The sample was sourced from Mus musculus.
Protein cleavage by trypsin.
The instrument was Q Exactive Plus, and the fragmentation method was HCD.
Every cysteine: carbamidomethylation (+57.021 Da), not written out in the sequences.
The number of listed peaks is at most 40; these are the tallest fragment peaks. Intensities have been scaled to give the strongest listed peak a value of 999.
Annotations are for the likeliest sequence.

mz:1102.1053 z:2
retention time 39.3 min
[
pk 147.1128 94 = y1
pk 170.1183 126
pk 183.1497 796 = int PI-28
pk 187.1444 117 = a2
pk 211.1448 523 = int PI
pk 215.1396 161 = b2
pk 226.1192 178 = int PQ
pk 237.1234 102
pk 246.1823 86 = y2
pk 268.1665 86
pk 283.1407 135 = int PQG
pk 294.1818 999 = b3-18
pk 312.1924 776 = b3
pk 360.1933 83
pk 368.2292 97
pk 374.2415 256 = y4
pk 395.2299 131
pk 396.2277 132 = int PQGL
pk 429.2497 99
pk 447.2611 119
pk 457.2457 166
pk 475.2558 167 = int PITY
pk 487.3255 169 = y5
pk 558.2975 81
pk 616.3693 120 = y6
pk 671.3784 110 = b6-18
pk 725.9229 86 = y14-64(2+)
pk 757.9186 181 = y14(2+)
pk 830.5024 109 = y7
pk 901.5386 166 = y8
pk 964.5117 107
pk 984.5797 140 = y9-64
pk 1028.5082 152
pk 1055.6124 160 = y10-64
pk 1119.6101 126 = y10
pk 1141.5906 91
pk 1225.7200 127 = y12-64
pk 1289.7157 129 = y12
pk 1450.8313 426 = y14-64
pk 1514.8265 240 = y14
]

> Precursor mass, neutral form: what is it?
Result 2202.196 Da; calc: (m/z − 1.00728) × 2.

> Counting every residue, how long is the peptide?
Residue count: 20.

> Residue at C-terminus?
K (lysine).

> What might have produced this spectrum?
LTPITYPQGLAM[Oxidation]AK[hydroxyisobutyryl]EIGAVK (prob. 90%)

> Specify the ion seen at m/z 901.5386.
mz=901.5386; ion=y8; description=the last 8 residues (AKEIGAVK), charge 1+

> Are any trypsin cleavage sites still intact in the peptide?
None present.